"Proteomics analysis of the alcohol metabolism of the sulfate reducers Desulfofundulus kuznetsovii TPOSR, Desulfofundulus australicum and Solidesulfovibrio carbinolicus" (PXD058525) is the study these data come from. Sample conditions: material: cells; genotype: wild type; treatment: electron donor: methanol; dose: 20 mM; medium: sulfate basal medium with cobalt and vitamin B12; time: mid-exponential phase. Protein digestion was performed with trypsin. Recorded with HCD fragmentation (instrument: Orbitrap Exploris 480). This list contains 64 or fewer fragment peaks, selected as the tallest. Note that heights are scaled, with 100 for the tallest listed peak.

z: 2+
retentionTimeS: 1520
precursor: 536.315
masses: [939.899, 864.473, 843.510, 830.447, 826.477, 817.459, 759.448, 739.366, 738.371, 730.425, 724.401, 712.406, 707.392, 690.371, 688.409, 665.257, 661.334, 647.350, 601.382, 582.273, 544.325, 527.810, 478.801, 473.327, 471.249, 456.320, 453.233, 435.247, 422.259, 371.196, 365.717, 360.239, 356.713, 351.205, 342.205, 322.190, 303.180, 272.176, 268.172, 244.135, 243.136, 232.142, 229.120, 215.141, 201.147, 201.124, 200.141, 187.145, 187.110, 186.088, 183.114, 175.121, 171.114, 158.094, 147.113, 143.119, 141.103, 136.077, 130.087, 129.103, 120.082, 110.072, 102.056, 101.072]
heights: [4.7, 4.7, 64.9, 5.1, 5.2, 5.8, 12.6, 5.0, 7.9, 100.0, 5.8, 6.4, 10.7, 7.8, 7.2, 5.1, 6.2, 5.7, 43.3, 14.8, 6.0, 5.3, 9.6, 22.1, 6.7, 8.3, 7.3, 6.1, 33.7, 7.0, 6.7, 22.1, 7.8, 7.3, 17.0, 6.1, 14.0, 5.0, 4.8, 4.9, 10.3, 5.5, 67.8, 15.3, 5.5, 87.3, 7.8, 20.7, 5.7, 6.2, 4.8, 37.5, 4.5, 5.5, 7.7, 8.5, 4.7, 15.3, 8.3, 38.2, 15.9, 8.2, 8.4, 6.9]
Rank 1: DLLEQIGKR - almost certain, 99%
Calculated mass: 1070.6084 Da
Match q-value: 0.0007
Observed mass: 1070.615 Da
Residues the ladder does not order: G7-K8
Identified fragments:
- Imm-Q, 101.07
- Imm-E, 102.06
- internal-IG-CO, 143.12
- y1-NH3, 158.09
- internal-IG, 171.11
- y1, 175.12
- a2, 201.12
- internal-LE-CO, 215.14
- b2, 229.12
- internal-LE, 243.14
- b3, 342.21
- y6-H2O++, 356.71
- y3, 360.24
- y6++, 365.72
- internal-LEQ, 371.20
- y7++, 422.26
- b4-H2O, 453.23
- b4, 471.25
- y4, 473.33
- y8++, 478.80
- y5, 601.38
- y6, 730.43
- y7-NH3, 826.48
- y7, 843.51